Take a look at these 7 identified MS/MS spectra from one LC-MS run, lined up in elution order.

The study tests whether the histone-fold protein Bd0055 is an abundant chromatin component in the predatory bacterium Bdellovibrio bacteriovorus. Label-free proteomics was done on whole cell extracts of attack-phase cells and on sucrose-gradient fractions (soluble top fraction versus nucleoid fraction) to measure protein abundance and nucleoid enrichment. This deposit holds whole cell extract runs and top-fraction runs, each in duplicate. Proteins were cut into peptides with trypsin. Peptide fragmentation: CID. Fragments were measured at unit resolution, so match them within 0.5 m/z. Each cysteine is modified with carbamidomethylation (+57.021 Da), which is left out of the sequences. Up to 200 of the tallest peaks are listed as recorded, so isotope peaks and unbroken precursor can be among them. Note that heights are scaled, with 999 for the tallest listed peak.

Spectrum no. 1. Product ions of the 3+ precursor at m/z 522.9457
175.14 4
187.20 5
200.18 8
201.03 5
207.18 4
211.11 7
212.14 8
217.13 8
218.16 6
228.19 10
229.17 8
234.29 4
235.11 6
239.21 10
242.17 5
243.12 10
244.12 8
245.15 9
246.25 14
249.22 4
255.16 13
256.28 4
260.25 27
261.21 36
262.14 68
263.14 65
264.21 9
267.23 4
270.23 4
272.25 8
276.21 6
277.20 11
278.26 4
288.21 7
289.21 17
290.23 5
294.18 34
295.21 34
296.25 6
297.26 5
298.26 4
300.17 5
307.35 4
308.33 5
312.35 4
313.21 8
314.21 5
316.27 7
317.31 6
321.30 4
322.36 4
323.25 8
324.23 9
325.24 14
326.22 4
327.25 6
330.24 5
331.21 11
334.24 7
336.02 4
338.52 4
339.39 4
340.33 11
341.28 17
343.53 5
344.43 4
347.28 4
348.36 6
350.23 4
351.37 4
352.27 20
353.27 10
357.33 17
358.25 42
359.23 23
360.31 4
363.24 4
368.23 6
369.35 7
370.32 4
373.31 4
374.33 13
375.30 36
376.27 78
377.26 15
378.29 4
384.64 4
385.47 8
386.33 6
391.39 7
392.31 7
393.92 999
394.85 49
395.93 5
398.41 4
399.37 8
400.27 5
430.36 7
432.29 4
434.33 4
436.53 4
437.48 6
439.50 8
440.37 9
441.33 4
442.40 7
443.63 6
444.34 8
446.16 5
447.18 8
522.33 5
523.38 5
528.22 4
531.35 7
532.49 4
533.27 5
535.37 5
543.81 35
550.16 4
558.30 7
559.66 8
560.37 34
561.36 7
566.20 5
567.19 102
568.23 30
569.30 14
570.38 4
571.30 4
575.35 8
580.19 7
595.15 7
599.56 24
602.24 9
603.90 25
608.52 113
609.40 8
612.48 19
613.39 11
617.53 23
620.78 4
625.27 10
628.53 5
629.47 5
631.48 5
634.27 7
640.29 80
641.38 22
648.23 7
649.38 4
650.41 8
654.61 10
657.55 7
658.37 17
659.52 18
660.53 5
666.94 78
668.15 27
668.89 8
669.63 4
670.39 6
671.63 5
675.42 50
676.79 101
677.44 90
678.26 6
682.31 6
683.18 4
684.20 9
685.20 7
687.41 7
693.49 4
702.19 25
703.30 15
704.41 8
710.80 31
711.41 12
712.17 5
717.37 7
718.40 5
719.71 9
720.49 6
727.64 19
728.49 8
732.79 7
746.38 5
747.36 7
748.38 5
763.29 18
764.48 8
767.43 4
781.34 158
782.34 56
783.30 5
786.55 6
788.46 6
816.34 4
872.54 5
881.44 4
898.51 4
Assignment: LTHENADVRLEAAK - 99%
Modified residues: none; Protein match: Proline iminopeptidase (B9G79_02100, A0A1Z3N4P4)
Peak identities: {"393.92": "y7^2", "543.81": "y10^2", "567.19": "a5 or b10-NH3^2", "608.52": "y11^2", "640.29": "b11^2", "675.42": "b12^2", "676.79": "y12^2", "710.80": "b13^2", "781.34": "b7", "782.34": "b7 isotope"}

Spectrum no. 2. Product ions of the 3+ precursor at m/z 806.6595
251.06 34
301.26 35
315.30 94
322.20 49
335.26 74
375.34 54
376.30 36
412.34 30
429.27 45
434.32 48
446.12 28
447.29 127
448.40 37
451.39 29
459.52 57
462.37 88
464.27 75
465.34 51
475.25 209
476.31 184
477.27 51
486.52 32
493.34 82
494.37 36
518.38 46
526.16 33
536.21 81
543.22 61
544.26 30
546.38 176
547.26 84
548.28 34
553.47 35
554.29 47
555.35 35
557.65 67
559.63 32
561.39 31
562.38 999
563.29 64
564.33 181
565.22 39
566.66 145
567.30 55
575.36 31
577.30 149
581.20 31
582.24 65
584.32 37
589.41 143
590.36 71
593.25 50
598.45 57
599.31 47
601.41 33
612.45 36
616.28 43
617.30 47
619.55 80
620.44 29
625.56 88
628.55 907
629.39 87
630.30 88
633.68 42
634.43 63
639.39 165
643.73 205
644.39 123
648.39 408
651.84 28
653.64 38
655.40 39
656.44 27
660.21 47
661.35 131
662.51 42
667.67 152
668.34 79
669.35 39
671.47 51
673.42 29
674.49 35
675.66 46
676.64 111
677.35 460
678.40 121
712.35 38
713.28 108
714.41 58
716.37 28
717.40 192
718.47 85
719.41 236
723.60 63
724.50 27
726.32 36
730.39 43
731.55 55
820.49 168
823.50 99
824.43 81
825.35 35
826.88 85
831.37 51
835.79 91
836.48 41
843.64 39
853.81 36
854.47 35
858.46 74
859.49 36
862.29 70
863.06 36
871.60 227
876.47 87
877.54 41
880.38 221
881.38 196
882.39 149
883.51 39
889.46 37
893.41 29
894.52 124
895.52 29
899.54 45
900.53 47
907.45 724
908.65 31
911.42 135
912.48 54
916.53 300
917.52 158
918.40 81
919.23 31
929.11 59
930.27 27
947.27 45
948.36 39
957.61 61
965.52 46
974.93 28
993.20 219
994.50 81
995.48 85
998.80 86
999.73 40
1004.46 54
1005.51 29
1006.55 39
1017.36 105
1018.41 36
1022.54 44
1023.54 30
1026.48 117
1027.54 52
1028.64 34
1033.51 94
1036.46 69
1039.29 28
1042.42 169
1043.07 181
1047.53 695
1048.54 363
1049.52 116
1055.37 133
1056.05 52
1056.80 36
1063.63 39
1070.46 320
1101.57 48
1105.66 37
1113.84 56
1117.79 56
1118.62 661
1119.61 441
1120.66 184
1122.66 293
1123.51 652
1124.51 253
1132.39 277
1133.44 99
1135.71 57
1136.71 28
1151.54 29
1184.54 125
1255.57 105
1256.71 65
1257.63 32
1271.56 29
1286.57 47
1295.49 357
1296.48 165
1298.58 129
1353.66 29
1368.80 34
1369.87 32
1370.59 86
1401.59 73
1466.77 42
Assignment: DM[Oxidation]GTHSADSVDYPDYADQVCR - 99%
Modified residues: oxidation on M2; Protein match: Ribose-5-phosphate isomerase (B9G79_09060, A0A1Z3N8A3)
Peak identities: {"335.26": "y2", "434.32": "y3", "562.38": "y4", "563.29": "y4 isotope", "566.66": "b11^2", "639.39": "b12-H2O^2", "643.73": "y10^2", "648.39": "b12^2", "677.35": "y5", "678.40": "y5 isotope", "716.37": "b7", "730.39": "y6-H2O", "826.88": "b15-H2O^2", "831.37": "b8", "835.79": "b15^2", "871.60": "b16^2", "893.41": "y7-H2O", "911.42": "y7", "912.48": "y7 isotope", "993.20": "b18^2", "1017.36": "b10", "1018.41": "b10 isotope", "1026.48": "y8", "1027.54": "y8 isotope", "1033.51": "b19-H2O^2", "1042.42": "b19^2", "1122.66": "b20^2", "1123.51": "y9", "1124.51": "y9 isotope", "1132.39": "b11", "1133.44": "b11 isotope", "1286.57": "y10", "1295.49": "b12", "1296.48": "b12 isotope", "1401.59": "y11"}

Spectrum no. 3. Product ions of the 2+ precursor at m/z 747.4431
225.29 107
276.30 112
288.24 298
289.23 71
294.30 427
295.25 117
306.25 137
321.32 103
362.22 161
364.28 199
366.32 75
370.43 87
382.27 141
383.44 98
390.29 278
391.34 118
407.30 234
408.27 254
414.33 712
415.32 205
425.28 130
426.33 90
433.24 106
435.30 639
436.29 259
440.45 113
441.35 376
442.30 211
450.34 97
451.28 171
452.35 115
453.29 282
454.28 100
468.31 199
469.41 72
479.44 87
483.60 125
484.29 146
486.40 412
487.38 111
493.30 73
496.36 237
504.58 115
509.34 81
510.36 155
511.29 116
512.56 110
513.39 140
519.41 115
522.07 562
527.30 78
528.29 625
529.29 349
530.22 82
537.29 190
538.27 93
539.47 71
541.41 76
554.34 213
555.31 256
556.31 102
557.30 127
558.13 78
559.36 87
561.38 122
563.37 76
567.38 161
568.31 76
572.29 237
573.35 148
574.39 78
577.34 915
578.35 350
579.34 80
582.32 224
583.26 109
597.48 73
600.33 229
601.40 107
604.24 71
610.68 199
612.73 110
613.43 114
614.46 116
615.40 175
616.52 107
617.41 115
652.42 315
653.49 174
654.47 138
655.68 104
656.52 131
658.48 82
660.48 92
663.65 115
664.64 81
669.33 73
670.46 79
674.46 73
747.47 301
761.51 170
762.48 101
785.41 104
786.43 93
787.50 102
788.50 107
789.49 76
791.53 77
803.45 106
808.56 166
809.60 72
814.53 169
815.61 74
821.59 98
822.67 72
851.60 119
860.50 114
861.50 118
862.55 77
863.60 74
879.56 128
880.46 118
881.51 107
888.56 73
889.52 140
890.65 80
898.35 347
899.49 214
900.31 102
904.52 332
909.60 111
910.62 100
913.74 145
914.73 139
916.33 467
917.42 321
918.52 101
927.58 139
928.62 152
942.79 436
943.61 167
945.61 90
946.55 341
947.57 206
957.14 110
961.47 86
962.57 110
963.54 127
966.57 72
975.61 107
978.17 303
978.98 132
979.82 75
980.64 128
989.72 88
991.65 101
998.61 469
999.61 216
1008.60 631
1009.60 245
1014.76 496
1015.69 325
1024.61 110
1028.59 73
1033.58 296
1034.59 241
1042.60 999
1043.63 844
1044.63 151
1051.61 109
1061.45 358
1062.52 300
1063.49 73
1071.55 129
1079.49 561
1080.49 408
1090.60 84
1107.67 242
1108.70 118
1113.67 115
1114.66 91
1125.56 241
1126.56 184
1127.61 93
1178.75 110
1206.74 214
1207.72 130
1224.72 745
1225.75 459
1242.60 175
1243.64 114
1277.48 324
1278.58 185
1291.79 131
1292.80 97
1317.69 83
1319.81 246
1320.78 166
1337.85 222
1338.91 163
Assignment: RLPEALQAEVVLR - 99%
Modified residues: none
Peak identities: {"288.24": "y2", "468.31": "a4 or y4-H2O", "486.40": "y4", "487.38": "y4 isotope", "496.36": "b4", "567.38": "b5", "568.31": "b5 isotope", "597.48": "y5-H2O", "615.40": "y5", "791.53": "b7-NH3", "808.56": "b7", "809.60": "b7 isotope", "814.53": "y7", "815.61": "y7 isotope", "861.50": "b8-H2O", "879.56": "b8", "927.58": "y8", "998.61": "y9", "999.61": "y9 isotope", "1008.60": "b9", "1009.60": "b9 isotope", "1107.67": "b10", "1108.70": "b10 isotope", "1206.74": "b11", "1207.72": "b11 isotope", "1224.72": "y11", "1225.75": "y11 isotope", "1319.81": "b12", "1320.78": "b12 isotope", "1337.85": "y12", "1338.91": "y12 isotope"}

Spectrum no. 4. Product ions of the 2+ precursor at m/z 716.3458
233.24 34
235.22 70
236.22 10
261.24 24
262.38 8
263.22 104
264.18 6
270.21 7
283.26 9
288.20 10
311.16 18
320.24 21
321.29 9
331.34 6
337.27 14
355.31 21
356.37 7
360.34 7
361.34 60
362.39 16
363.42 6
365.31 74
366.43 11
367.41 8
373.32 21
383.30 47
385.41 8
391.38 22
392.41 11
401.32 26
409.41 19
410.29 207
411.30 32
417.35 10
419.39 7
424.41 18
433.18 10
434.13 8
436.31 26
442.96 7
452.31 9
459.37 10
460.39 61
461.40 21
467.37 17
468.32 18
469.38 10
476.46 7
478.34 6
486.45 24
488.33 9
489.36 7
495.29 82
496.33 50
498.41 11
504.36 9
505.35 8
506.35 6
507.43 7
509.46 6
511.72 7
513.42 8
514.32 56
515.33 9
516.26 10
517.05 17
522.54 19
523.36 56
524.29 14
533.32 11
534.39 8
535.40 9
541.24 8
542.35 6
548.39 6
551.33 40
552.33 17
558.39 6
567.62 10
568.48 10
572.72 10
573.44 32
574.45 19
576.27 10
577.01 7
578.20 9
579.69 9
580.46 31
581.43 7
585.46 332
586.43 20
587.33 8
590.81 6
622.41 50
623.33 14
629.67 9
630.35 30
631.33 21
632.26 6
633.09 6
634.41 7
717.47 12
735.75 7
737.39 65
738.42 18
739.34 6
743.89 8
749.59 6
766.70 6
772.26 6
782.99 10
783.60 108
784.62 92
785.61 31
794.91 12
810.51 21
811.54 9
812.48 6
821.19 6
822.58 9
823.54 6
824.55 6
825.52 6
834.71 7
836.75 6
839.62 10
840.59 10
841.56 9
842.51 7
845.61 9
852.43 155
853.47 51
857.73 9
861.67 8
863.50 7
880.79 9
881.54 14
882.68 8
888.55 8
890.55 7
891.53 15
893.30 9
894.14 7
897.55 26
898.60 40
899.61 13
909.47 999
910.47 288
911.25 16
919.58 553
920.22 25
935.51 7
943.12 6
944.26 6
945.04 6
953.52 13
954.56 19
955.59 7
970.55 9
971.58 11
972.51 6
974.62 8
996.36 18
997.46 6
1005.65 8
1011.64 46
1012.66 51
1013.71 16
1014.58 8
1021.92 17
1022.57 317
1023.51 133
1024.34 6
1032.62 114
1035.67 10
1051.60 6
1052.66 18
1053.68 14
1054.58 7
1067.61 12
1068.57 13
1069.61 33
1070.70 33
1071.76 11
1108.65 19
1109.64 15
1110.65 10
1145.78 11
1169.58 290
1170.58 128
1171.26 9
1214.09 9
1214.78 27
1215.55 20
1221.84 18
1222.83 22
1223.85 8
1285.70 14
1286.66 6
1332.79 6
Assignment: VYFIGDDADAFAK - 99%
Modified residues: none; Protein match: UDP-N-acetylmuramoyl-tripeptide--D-alanyl-D-alanine ligase (murF, Q6MIF5)
Peak identities: {"235.22": "a2", "263.22": "b2", "365.31": "y3", "366.43": "y3 isotope", "410.29": "b3", "411.30": "b3 isotope", "436.31": "y4", "495.29": "a4", "523.36": "b4", "524.29": "b4 isotope", "551.33": "y5", "552.33": "y5 isotope", "580.46": "b5", "581.43": "b5 isotope", "585.46": "y11^2", "622.41": "y6", "623.33": "y6 isotope", "737.39": "y7", "738.42": "y7 isotope", "810.51": "b7", "811.54": "b7 isotope", "852.43": "y8", "909.47": "y9", "910.47": "y9 isotope", "1022.57": "y10", "1023.51": "y10 isotope", "1169.58": "y11", "1170.58": "y11 isotope"}

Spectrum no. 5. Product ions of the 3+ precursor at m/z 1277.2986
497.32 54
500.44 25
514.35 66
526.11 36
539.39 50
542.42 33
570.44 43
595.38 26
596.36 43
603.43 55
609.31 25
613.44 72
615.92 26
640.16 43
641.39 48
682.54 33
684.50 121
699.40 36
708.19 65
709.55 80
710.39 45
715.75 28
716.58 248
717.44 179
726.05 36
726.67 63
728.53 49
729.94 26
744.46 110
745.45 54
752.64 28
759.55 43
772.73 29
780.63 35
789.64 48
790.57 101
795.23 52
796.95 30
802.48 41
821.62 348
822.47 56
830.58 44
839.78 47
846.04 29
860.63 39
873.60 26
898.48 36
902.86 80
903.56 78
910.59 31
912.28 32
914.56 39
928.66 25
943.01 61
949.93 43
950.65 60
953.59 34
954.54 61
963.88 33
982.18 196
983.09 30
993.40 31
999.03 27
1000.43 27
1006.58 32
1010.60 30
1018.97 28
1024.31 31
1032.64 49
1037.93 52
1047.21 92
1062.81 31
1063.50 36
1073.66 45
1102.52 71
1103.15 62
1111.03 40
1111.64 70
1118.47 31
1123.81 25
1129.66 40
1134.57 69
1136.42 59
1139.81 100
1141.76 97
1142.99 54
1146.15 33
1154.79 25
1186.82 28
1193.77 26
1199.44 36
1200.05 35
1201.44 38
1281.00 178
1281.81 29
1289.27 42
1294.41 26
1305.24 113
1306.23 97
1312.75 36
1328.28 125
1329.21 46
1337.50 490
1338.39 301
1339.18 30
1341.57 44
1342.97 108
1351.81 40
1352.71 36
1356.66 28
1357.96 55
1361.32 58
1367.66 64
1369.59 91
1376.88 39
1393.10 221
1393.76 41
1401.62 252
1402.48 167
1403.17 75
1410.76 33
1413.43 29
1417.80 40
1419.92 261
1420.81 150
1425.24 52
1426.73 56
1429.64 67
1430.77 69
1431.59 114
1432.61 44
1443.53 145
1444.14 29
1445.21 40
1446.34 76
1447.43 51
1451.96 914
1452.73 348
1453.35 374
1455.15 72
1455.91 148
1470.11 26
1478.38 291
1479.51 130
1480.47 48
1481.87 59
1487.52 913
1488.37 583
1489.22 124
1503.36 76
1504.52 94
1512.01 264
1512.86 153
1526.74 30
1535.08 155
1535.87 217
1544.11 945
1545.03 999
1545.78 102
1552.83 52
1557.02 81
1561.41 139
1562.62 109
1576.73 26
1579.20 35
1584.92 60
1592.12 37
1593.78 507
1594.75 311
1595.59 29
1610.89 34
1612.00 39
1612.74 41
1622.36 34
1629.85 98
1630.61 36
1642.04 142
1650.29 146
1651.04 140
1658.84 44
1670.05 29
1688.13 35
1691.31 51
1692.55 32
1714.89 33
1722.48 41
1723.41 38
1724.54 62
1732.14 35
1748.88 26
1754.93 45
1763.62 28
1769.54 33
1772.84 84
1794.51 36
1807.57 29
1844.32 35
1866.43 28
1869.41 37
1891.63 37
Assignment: LSSPFLVLATQNPLEQEGTYPLPEAQM[Oxidation]DRFM[Oxidation]FK - 90%
Modified residues: oxidation on M27 and oxidation on M31; Protein match: ATPase (B9G79_05365, A0A1Z3ND71)
Peak identities: {"716.58": "y11^2 or a7", "744.46": "y5 or b7", "821.62": "y20^3 or y13^2", "982.18": "y16^2", "1328.28": "y22-H2O^2", "1337.50": "y22^2", "1401.62": "y23^2", "1431.59": "y11", "1432.61": "y11 isotope", "1451.96": "y24^2", "1478.38": "y25-H2O^2", "1481.87": "b14", "1487.52": "y25^2", "1544.11": "y26^2 or b28^2", "1545.03": "y12", "1610.89": "b15", "1612.00": "b15 isotope", "1650.29": "y28^2"}

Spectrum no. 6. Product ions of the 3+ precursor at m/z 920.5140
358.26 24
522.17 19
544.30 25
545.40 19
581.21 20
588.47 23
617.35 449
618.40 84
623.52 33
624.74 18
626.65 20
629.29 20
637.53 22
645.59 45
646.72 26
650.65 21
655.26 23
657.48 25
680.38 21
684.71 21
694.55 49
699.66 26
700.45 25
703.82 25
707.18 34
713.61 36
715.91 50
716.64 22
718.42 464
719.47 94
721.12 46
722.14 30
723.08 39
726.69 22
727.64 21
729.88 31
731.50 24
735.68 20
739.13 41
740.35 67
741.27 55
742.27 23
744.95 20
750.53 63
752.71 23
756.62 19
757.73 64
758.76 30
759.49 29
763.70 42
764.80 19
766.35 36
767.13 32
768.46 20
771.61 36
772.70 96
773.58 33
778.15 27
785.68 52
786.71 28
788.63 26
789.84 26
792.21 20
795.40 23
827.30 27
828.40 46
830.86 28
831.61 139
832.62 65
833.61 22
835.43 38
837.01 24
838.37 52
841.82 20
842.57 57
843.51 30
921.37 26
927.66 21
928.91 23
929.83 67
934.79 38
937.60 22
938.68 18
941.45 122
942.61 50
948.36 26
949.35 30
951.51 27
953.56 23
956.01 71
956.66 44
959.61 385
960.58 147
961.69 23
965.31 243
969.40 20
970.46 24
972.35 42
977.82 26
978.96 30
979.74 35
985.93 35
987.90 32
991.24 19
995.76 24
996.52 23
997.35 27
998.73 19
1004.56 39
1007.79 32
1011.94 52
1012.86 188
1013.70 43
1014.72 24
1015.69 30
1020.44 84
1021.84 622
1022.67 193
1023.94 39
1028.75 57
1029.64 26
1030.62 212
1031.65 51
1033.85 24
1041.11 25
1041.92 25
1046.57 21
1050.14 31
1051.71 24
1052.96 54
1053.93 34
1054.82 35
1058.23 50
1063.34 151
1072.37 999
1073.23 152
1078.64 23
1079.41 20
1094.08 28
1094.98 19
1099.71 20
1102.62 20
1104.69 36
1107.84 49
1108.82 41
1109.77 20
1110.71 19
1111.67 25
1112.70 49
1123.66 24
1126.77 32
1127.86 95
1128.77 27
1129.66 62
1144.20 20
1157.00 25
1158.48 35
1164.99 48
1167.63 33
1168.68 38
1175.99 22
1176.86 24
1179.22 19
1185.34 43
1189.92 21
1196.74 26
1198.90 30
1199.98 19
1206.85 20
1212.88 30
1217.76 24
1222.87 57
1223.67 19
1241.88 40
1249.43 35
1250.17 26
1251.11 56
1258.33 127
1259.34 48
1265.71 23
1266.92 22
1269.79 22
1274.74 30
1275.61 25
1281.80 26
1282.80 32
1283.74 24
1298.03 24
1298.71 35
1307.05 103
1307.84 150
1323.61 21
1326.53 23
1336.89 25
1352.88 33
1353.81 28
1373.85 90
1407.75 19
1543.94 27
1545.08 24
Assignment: TLTEALRGADVFVGLSVAGALTPEMLK - 90%
Modified residues: none; Protein match: NADP-dependent malic enzyme (B9G79_09885, A0A1Z3N8R4)
Peak identities: {"617.35": "y5", "618.40": "y5 isotope", "718.42": "y6", "719.47": "y6 isotope", "772.70": "b15^2", "831.61": "y7", "832.62": "y7 isotope", "842.57": "b8", "843.51": "b8 isotope", "959.61": "y9", "960.58": "y9 isotope", "965.31": "b20^2", "1012.86": "b21-H2O^2", "1021.84": "b21^2", "1030.62": "y10", "1031.65": "y10 isotope", "1063.34": "b22-H2O^2", "1072.37": "b22^2", "1127.86": "b11", "1128.77": "b11 isotope", "1129.66": "y11", "1274.74": "b12", "1275.61": "b12 isotope", "1307.05": "b26^2", "1373.85": "b13", "1543.94": "b15", "1545.08": "b15 isotope"}

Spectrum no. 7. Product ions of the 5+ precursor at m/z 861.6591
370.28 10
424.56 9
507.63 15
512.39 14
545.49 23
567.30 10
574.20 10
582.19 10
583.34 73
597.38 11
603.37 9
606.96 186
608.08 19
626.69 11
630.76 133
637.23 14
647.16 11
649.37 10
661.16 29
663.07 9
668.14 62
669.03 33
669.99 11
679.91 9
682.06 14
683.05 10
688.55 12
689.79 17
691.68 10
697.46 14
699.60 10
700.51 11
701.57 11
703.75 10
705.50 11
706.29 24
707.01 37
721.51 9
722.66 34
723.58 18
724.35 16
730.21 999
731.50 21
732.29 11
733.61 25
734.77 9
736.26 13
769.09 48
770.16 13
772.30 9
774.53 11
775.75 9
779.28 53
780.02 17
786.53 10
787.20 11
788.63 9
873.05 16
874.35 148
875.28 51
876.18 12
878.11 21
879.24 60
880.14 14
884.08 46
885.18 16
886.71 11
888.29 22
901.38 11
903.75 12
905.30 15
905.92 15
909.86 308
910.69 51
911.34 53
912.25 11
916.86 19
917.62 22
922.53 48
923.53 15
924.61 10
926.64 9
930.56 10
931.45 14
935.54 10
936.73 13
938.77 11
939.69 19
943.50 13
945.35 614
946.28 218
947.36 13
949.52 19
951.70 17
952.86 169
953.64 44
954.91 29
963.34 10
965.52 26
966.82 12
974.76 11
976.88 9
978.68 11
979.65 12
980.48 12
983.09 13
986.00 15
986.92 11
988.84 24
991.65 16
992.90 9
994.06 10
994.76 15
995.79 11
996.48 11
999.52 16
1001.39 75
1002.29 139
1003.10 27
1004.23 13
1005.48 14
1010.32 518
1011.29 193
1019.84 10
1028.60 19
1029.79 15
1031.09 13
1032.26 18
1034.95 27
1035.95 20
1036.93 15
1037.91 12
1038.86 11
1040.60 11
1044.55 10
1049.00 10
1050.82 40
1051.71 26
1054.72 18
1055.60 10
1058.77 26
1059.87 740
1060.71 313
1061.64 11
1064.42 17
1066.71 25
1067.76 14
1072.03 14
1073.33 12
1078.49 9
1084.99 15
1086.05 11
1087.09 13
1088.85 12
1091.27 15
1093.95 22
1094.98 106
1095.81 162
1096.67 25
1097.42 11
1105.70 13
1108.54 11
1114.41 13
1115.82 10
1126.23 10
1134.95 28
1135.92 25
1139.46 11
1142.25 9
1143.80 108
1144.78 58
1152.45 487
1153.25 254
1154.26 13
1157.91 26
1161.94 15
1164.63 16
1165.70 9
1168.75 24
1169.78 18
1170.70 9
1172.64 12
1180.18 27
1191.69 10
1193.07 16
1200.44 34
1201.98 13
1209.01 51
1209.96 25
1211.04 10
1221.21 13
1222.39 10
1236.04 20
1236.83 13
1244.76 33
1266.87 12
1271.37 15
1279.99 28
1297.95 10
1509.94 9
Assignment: GPTRPVQIEADRAEILAALNAVDFTVIFTEDTPENLIHK - 99%
Modified residues: none; Protein match: D-glycero-beta-D-manno-heptose 1-phosphate adenylyltransferase (rfaE, Q6MI94)
Peak identities: {"730.21": "b21^3 or y19^3", "874.35": "b16^2", "909.86": "b17^2", "945.35": "b18^2", "952.86": "y16^2", "1010.32": "y17^2", "1058.77": "b20^2", "1059.87": "y18^2", "1066.71": "y9", "1067.76": "y9 isotope", "1094.98": "y19^2", "1143.80": "b22^2", "1152.45": "y20^2 or b32^3"}